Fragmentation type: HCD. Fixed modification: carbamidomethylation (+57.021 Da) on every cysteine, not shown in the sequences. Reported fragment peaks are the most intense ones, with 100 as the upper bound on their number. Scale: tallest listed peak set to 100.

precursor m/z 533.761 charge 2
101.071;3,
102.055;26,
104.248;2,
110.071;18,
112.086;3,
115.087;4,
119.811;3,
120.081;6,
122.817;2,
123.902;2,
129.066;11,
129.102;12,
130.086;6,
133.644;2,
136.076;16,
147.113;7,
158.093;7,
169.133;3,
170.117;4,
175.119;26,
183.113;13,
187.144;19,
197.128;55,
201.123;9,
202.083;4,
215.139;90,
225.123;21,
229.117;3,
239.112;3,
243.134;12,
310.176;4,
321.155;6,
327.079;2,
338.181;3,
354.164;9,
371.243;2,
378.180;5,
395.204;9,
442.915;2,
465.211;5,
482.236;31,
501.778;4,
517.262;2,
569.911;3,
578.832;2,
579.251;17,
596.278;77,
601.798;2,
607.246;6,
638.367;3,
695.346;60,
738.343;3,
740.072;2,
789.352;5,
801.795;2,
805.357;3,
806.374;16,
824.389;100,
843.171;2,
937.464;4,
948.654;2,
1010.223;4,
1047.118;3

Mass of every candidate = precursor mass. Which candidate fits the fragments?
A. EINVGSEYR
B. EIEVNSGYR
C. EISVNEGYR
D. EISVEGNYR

Choose B, EIEVNSGYR.

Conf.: 0.99
Peak annotations: y7 at 824.389; a2 at 215.139; y5 at 596.278; y6 at 695.346; y4 at 482.236; a1 at 102.055; y1 at 175.119; b2-H2O at 225.123; y5-NH3 at 579.251; y7-H2O at 806.374; imm. Y at 136.076; b2 at 243.134; int. EV-CO at 201.123; b3-H2O at 354.164; y3 at 395.204; y1-NH3 at 158.093; y2-NH3 at 321.155; y3-NH3 at 378.180; y4-NH3 at 465.211; int. NS at 202.083; imm. R-NH3 at 112.086; y2 at 338.181; int. EV at 229.117